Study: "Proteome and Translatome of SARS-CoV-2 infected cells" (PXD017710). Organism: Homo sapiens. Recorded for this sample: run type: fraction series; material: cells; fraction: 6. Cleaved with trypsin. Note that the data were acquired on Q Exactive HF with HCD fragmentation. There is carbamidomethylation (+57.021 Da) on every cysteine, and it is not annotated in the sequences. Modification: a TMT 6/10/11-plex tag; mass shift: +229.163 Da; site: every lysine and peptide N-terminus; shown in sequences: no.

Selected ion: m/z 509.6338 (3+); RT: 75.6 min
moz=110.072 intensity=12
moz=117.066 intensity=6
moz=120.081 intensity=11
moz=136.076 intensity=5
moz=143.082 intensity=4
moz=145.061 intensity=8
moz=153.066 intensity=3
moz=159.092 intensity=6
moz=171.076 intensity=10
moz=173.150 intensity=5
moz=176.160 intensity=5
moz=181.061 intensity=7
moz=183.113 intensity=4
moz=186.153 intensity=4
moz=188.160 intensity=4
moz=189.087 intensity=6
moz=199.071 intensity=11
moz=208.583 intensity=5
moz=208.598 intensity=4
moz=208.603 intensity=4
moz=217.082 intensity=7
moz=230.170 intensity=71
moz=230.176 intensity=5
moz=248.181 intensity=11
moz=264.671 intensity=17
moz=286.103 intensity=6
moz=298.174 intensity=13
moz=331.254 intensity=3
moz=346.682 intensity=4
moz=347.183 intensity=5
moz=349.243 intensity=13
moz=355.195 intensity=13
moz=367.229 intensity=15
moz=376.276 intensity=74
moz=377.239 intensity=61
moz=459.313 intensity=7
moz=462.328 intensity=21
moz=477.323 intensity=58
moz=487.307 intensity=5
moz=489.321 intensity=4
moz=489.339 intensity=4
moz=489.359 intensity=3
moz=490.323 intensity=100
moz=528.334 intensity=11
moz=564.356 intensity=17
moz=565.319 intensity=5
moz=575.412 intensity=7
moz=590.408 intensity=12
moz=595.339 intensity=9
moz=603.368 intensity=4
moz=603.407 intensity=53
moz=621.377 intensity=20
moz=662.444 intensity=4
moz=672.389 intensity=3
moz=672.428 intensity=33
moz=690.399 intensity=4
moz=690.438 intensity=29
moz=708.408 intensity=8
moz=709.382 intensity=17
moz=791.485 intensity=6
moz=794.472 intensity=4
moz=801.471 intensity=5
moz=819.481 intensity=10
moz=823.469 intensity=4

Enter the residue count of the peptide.
Length: 10 residues.

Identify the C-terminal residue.
K = lysine.

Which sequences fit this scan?
1. FLLSESGSTK [0.99]

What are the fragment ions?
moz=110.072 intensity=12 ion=unassigned
moz=117.066 intensity=6 ion=internal SG-CO
moz=120.081 intensity=11 ion=imm(F)
moz=136.076 intensity=5 ion=unassigned
moz=143.082 intensity=4 ion=unassigned
moz=145.061 intensity=8 ion=internal SG
moz=153.066 intensity=3 ion=unassigned
moz=159.092 intensity=6 ion=unassigned
moz=171.076 intensity=10 ion=internal ST-H2O
moz=173.150 intensity=5 ion=unassigned
moz=176.160 intensity=5 ion=unassigned
moz=181.061 intensity=7 ion=unassigned
moz=183.113 intensity=4 ion=unassigned
moz=186.153 intensity=4 ion=unassigned
moz=188.160 intensity=4 ion=unassigned
moz=189.087 intensity=6 ion=internal ST
moz=199.071 intensity=11 ion=internal SE-H2O
moz=208.583 intensity=5 ion=unassigned
moz=208.598 intensity=4 ion=unassigned
moz=208.603 intensity=4 ion=unassigned
moz=217.082 intensity=7 ion=internal SE
moz=230.170 intensity=71 ion=tag ion
moz=230.176 intensity=5 ion=unassigned
moz=248.181 intensity=11 ion=unassigned
moz=264.671 intensity=17 ion=unassigned
moz=286.103 intensity=6 ion=unassigned
moz=298.174 intensity=13 ion=unassigned
moz=331.254 intensity=3 ion=unassigned
moz=346.682 intensity=4 ion=unassigned
moz=347.183 intensity=5 ion=unassigned
moz=349.243 intensity=13 ion=a1
moz=355.195 intensity=13 ion=unassigned
moz=367.229 intensity=15 ion=unassigned
moz=376.276 intensity=74 ion=y1
moz=377.239 intensity=61 ion=b1
moz=459.313 intensity=7 ion=y2-H2O
moz=462.328 intensity=21 ion=a2
moz=477.323 intensity=58 ion=y2
moz=487.307 intensity=5 ion=unassigned
moz=489.321 intensity=4 ion=unassigned
moz=489.339 intensity=4 ion=unassigned
moz=489.359 intensity=3 ion=unassigned
moz=490.323 intensity=100 ion=b2
moz=528.334 intensity=11 ion=unassigned
moz=564.356 intensity=17 ion=y3
moz=565.319 intensity=5 ion=unassigned
moz=575.412 intensity=7 ion=a3
moz=590.408 intensity=12 ion=unassigned
moz=595.339 intensity=9 ion=unassigned
moz=603.368 intensity=4 ion=y4-H2O
moz=603.407 intensity=53 ion=b3
moz=621.377 intensity=20 ion=y4
moz=662.444 intensity=4 ion=a4
moz=672.389 intensity=3 ion=unassigned
moz=672.428 intensity=33 ion=b4-H2O
moz=690.399 intensity=4 ion=y5-H2O
moz=690.438 intensity=29 ion=b4
moz=708.408 intensity=8 ion=y5
moz=709.382 intensity=17 ion=unassigned
moz=791.485 intensity=6 ion=a5
moz=794.472 intensity=4 ion=unassigned
moz=801.471 intensity=5 ion=b5-H2O
moz=819.481 intensity=10 ion=b5
moz=823.469 intensity=4 ion=unassigned